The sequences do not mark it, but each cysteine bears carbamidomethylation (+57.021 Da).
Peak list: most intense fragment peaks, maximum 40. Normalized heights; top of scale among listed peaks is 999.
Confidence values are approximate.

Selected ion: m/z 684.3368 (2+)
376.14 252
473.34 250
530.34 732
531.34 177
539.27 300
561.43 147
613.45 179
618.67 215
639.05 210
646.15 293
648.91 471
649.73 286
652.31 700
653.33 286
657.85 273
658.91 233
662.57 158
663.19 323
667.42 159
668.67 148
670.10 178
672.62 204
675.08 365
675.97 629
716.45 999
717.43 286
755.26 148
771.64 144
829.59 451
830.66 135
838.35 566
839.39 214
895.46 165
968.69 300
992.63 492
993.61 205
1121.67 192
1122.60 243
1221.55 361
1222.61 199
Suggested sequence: DMEYLWGNLVK
Certainty: 99%
Modified residues: none | Monoisotopic mass: 1366.6591 Da | Precursor mass error: -0.1 ppm | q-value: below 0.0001 | Observed mass: 1366.659 Da
Fragment ions:
376.14 252 b3
473.34 250 y4
530.34 732 y5
531.34 177 y5 13C
539.27 300 b4
561.43 147 y9 2+
613.45 179 ?
618.67 215 ?
639.05 210 ?
646.15 293 ?
648.91 471 ?
649.73 286 ?
652.31 700 b5
653.33 286 b5 13C
657.85 273 ?
658.91 233 ?
662.57 158 ?
663.19 323 ?
667.42 159 ?
668.67 148 ?
670.10 178 ?
672.62 204 ?
675.08 365 precursor-H2O 2+
675.97 629 ?
716.45 999 y6
717.43 286 y6 13C
755.26 148 ?
771.64 144 ?
829.59 451 y7
830.66 135 y7 13C
838.35 566 b6
839.39 214 b6 13C
895.46 165 b7
968.69 300 ?
992.63 492 y8
993.61 205 y8 13C
1121.67 192 y9
1122.60 243 b9
1221.55 361 b10
1222.61 199 b10 13C

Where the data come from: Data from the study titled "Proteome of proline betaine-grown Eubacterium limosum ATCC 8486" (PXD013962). This one is from Eubacterium limosum. Recorded for this sample: strain: ATCC 8486; material: cells; medium: defined medium with 50 mM proline betaine; treatment: growth substrate proline betaine. Digested with trypsin. Data were collected on Orbitrap Fusion. Fragment tolerance: 0.5 m/z.